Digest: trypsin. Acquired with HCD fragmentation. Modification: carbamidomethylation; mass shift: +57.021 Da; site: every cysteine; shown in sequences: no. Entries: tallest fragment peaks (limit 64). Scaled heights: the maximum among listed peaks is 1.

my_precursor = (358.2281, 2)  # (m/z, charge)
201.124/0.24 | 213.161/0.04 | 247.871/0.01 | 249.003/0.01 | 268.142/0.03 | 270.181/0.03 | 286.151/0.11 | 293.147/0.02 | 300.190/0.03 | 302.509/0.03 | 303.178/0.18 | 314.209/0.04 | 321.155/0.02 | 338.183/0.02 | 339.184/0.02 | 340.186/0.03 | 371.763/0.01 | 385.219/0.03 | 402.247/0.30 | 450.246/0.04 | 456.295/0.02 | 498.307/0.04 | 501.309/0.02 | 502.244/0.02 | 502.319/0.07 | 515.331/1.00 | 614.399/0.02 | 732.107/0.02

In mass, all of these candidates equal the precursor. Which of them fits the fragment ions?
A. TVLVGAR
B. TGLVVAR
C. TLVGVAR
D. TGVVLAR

A

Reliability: near certain
Peak annotations:
- b2, 201.124
- int VL, 213.161
- int LVG, 270.181
- y3-NH3, 286.151
- y3, 303.178
- b3, 314.209
- y4-NH3, 385.219
- y4, 402.247
- y5-NH3, 498.307
- y5, 515.331
- y6, 614.399